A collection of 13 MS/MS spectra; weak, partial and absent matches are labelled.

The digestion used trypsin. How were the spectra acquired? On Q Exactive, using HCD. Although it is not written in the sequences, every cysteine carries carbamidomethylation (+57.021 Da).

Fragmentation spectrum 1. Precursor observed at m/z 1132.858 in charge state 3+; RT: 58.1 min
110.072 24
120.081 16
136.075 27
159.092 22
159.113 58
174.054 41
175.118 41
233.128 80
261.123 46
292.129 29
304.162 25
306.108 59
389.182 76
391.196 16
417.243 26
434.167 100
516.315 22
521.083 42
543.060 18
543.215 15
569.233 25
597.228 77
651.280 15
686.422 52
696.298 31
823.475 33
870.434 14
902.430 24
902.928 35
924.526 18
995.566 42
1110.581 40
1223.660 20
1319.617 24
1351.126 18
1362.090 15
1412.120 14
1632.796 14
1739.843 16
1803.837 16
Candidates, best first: {"SW(+31.99)QYVLEDNQNAIGDFNM(+15.99)IDATHGLVIER": "85%"}
Peaks accounted for: 434.17 -> b3; 597.23 -> b4; 306.11 -> b2; 686.42 -> y6; 995.57 -> y9; 175.12 -> y1; 1110.58 -> y10; 902.93 -> y16++ isotope; 823.48 -> y7; 696.30 -> b5; 292.13 -> QY internal; 136.08 -> imm. Y; 417.24 -> y3; 569.23 -> a4; 304.16 -> y2; 110.07 -> imm. H; 902.43 -> y16++; 516.32 -> y4; 159.09 -> imm. W; 1223.66 -> y11; 1351.13 -> y24++; 924.53 -> y8; 120.08 -> imm. F; 391.20 -> QYV internal; 1803.84 -> y16; 870.43 -> y16-CH4SO++

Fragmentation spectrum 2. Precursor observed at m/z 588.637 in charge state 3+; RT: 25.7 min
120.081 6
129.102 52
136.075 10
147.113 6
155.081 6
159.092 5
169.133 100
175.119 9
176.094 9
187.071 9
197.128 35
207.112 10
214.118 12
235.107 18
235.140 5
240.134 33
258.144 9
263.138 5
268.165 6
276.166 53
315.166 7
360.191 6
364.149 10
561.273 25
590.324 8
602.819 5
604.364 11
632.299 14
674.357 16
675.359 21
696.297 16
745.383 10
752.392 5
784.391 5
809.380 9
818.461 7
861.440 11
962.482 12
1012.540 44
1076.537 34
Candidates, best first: {"PVYAEKPGIISAM(+15.99)DTR": "99%"}
Peaks accounted for: 169.13 -> a2; 276.17 -> y2; 1012.54 -> y10-CH4SO; 197.13 -> b2; 1076.54 -> y10; 240.13 -> EK-H2O internal; 235.11 -> YA internal; 696.30 -> y6; 632.30 -> y6-CH4SO; 136.08 -> imm. Y; 745.38 -> y7-CH4SO; 207.11 -> YA-CO internal; 364.15 -> YAE internal; 175.12 -> y1; 258.14 -> EK internal; 809.38 -> y7; 268.17 -> PGI internal; 360.19 -> b3; 155.08 -> PG internal; 784.39 -> y14++; 263.14 -> VY internal; 752.39 -> y14-CH4SO++; 602.82 -> y11++

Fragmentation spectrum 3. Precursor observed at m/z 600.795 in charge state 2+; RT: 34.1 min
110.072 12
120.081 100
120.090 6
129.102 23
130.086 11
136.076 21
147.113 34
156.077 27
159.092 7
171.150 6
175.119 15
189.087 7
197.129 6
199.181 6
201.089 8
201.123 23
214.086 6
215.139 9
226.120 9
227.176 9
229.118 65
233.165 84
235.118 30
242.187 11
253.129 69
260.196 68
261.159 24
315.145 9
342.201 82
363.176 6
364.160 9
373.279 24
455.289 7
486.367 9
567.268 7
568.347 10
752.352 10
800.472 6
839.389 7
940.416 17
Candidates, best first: {"FLTSGQWQPH": "99%"}
Peaks accounted for: 120.08 -> imm. F; 233.17 -> a2; 253.13 -> y2; 235.12 -> y2-H2O; 156.08 -> y1; 261.16 -> b2; 940.42 -> y8; 110.07 -> imm. H; 752.35 -> y6; 226.12 -> QP internal; 215.14 -> LT internal; 315.15 -> QW internal; 364.16 -> y3-NH3; 839.39 -> y7; 189.09 -> TS internal; 159.09 -> imm. W; 567.27 -> y4; 363.18 -> y3-H2O; 197.13 -> LT-H2O internal

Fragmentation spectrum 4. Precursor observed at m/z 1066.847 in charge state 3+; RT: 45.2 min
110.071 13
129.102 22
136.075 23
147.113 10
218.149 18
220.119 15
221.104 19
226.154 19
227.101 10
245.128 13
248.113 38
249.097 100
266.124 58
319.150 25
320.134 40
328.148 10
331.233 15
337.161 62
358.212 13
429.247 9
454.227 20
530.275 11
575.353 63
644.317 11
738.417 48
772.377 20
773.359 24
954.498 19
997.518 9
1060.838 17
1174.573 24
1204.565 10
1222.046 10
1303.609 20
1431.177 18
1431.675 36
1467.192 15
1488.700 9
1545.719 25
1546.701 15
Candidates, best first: {"QHAPLNEPKPETFYGGGAEGYTDYPFLAK via the M+1 peak": "99%"}
Peaks accounted for: 249.10 -> b2-NH3; 575.35 -> y5; 337.16 -> b3; 266.12 -> b2; 738.42 -> y6; 320.13 -> b3-NH3; 248.11 -> b2-H2O; 1431.68 -> y13; 319.15 -> b3-H2O; 1545.72 -> y15; 773.36 -> y15++; 1174.57 -> y10; 136.08 -> imm. Y; 129.10 -> y1-H2O; 1303.61 -> y11; 454.23 -> PLNE internal; 772.38 -> b7-H2O; 954.50 -> y8; 226.15 -> PK internal; 1431.18 -> y26++; 218.15 -> y2; 1060.84 -> p-NH3+++; 331.23 -> y3; 245.13 -> PF internal; 358.21 -> PFL internal; 110.07 -> imm. H; 530.28 -> b5-NH3; 644.32 -> b6-NH3; 1222.05 -> b23-NH3++; 328.15 -> PET internal; 1204.57 -> y22++; 147.11 -> y1; 227.10 -> EP internal; 997.52 -> b9-H2O; 1488.70 -> y14; 429.25 -> PFLA internal

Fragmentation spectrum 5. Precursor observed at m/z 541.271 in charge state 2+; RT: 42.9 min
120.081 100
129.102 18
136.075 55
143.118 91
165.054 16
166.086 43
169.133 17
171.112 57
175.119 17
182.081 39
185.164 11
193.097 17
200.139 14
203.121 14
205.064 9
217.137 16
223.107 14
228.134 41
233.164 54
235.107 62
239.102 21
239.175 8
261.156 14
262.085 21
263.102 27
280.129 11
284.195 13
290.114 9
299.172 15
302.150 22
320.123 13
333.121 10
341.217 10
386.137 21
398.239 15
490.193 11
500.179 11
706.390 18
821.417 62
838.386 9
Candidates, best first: {"AVLNIANM(+15.99)GY": "99%"}
Peaks accounted for: 143.12 -> a2; 171.11 -> b2; 136.08 -> imm. Y; 182.08 -> y1; 386.14 -> y3; 239.10 -> y2; 299.17 -> NIA internal; 398.24 -> b4; 284.20 -> b3; 500.18 -> y4; 341.22 -> LNI internal; 333.12 -> ANM(+15.99) internal

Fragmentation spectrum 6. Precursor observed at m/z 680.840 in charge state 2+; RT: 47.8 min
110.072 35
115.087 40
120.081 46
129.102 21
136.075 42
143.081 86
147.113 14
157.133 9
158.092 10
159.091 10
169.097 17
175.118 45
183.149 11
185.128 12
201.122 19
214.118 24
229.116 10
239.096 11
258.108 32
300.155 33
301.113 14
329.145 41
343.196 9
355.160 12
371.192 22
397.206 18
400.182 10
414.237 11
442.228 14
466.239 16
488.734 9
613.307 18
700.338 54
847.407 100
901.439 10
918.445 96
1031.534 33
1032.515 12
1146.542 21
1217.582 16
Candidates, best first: {"AAADLAFSFYQR via the M+1 peak": "99%"}
Peaks accounted for: 847.41 -> y6; 918.45 -> y7; 143.08 -> b2; 700.34 -> y5; 120.08 -> imm. F; 175.12 -> y1; 136.08 -> imm. Y; 329.15 -> b4; 115.09 -> a2; 300.16 -> ADL internal; 1031.53 -> y8; 258.11 -> AAD internal; 214.12 -> b3; 371.19 -> AADL internal; 1146.54 -> y9; 201.12 -> DL-CO internal; 613.31 -> y4; 1217.58 -> y10; 466.24 -> y3; 442.23 -> b5; 185.13 -> LA internal; 229.12 -> DL internal; 158.09 -> y1-NH3; 157.13 -> LA-CO internal

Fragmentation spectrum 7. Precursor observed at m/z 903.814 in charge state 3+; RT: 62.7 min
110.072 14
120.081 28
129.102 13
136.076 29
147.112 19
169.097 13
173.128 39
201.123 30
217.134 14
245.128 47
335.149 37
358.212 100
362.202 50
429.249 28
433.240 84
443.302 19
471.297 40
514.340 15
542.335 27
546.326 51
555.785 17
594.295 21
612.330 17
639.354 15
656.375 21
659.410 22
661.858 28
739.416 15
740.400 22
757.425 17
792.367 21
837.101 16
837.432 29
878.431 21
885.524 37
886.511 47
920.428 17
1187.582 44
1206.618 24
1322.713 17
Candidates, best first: {"SLPPFSAIRPEDIVPAVQSALADCR": "90%"}
Peaks accounted for: 1187.58 -> y11; 173.13 -> a2; 335.15 -> y2; 201.12 -> b2; 837.43 -> y23+++ isotope; 120.08 -> imm. F; 1206.62 -> y22++; 792.37 -> y7; 594.30 -> y11++; 920.43 -> y8; 837.10 -> y23+++

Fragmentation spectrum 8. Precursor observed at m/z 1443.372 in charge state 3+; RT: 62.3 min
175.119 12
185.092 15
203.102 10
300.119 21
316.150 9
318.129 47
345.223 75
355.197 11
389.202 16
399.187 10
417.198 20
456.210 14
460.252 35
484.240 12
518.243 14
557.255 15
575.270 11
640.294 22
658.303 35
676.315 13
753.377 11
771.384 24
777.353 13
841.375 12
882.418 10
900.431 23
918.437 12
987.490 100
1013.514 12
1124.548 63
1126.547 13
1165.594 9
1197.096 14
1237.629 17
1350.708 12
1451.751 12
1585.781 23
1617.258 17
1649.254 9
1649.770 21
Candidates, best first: {"TTDVTGTIELPEGVEM(+15.99)VMPGDNVN(+0.98)MKVTLIHPIAMDDGLR via the M+2 peak": "30%", "TTDVTGTIELPEGVEM(+15.99)VMPGDN(+0.98)VNMKVTLIHPIAMDDGLR via the M+2 peak": "30%", "TTDVTGTIELPEGVEMVM(+15.99)PGDNVNMKVTLIHPIAMDDGLR via the M+3 peak": "10%", "TTDVTGTIELPEGVEMVMPGDNVNM(+15.99)KVTLIHPIAMDDGLR via the M+3 peak": "10%"}
Peaks accounted for, taking the likeliest candidate: 987.49 -> y9; 345.22 -> y3; 1124.55 -> y10; 318.13 -> b3; 460.25 -> y4; 658.30 -> b7-H2O; 771.38 -> b8-H2O; 900.43 -> b9-H2O; 300.12 -> b3-H2O; 417.20 -> b4; 1237.63 -> y11; 389.20 -> a4; 557.26 -> b6-H2O; 185.09 -> b2-H2O; 518.24 -> b5; 777.35 -> y7; 676.32 -> b7; 1451.75 -> y13; 1350.71 -> y12; 918.44 -> b9; 1013.51 -> b10-H2O; 175.12 -> y1; 575.27 -> b6; 399.19 -> b4-H2O; 203.10 -> b2; 316.15 -> TDV internal

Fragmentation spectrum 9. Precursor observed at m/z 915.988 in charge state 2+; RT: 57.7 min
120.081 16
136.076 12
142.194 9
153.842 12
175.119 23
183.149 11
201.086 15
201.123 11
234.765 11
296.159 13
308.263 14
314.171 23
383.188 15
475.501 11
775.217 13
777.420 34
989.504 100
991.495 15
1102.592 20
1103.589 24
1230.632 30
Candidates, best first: {"EALSSLQLPDGM(+31.99)GLIVR": "35%"}
Peaks accounted for: 989.50 -> y9; 777.42 -> y7; 1230.63 -> y11; 1103.59 -> y10 isotope; 314.17 -> b3; 175.12 -> y1; 1102.59 -> y10; 201.09 -> b2; 383.19 -> b4-H2O; 296.16 -> b3-H2O; 201.12 -> LS internal

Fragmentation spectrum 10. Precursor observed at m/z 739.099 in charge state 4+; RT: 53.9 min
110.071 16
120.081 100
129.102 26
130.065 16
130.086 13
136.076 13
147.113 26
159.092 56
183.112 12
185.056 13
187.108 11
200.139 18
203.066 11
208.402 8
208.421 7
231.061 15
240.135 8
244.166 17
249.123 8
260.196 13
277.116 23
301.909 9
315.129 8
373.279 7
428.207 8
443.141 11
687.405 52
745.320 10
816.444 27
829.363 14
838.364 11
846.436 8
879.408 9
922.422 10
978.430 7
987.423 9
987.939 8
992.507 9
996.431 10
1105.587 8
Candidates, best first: {"DDTEYYLLTSEHVSVSEFEGQEILK, carrying a sodium ion in place of a proton (+21.982 Da) at an undetermined site": "40%"}
Peaks accounted for: 120.08 -> imm. F; 687.41 -> y6; 816.44 -> y7; 147.11 -> y1; 129.10 -> y1-H2O; 277.12 -> EF internal; 110.07 -> imm. H; 231.06 -> b2; 829.36 -> b14-H2O++; 260.20 -> y2; 136.08 -> imm. Y; 130.09 -> y1-NH3; 203.07 -> a2; 187.11 -> VS internal; 838.36 -> b14++; 443.14 -> b4-H2O; 249.12 -> EF-CO internal; 315.13 -> EGQ internal; 373.28 -> y3

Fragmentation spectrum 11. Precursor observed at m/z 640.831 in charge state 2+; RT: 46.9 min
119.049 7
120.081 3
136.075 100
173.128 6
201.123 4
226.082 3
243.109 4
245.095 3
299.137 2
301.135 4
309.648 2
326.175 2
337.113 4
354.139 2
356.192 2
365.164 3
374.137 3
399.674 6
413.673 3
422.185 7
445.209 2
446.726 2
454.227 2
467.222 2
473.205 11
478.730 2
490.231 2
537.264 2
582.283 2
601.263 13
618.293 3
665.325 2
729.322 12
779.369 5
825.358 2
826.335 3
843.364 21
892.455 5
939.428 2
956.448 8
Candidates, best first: not identified

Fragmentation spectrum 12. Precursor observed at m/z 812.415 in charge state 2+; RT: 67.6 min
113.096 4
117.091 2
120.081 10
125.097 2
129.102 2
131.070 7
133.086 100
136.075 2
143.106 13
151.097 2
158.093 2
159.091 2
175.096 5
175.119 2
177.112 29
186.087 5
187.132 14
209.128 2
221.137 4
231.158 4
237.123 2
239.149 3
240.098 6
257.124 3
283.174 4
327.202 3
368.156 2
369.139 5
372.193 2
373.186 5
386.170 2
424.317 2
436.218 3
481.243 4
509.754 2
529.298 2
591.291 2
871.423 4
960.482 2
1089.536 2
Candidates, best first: {"QQELPFQFALANAF": "90%"}
Peaks accounted for: 120.08 -> imm. F; 240.10 -> b2-NH3; 369.14 -> b3-NH3; 871.42 -> b7; 481.24 -> b4-H2O; 257.12 -> b2; 1089.54 -> b9; 368.16 -> b3-H2O; 237.12 -> y2; 386.17 -> b3

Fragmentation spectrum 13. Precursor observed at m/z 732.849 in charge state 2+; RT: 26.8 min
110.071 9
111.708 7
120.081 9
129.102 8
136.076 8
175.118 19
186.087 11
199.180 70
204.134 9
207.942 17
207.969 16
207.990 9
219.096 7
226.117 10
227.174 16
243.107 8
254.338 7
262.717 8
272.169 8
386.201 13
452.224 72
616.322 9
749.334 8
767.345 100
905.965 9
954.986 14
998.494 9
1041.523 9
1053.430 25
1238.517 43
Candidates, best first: {"LIGQGNDPW(+31.99)GGYR": "40%"}
Peaks accounted for: 767.35 -> y6; 452.22 -> y4; 199.18 -> a2; 1238.52 -> y11; 1053.43 -> y9; 175.12 -> y1; 227.17 -> b2; 186.09 -> GQ internal; 136.08 -> imm. Y; 243.11 -> GQG internal